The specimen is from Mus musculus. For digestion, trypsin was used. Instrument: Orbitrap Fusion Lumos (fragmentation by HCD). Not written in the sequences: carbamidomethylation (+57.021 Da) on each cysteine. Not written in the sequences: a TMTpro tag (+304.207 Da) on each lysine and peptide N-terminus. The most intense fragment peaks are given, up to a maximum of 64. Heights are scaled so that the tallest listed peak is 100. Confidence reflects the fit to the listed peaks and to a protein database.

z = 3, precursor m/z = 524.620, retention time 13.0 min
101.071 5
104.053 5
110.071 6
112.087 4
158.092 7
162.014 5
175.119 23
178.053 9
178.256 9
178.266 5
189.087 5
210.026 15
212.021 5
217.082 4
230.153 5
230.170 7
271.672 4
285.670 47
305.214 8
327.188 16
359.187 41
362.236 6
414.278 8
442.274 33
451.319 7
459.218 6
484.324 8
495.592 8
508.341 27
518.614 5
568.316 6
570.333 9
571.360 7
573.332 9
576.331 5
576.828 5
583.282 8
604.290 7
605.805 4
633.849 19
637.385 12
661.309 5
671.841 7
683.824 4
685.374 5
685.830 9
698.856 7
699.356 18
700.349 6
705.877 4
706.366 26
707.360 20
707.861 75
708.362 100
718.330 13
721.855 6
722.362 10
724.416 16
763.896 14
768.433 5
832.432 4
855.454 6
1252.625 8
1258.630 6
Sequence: GPGGPR(me2)GGPSGGMR
Confidence: 85%
Also possible: another sequence or form (prob. 15%)
Mods: dimethylation on R6
Molecular formula: C59[13C]7H111N21[15N]2O19S
Monoisotopic mass: 1570.8323 Da
Share of listed intensity explained: 16%
Protein match: Ras GTPase-activating protein-binding protein 1 (G3bp1, P97855)
Species: Mus musculus
Observed mass: 1570.838 Da
Explained peaks: 104.053: imm(M), 112.087: imm(R-NH3), 158.092: y1-NH3, 175.119: y1, 305.214: whole tag, 362.236: b1, 518.614: prec-H2O^3, 568.316: b10-NH3^2, 573.332: b4, 576.828: b10^2, 604.290: y6, 605.805: y13^2, 633.849: b12^2, 661.309: y7, 718.330: y8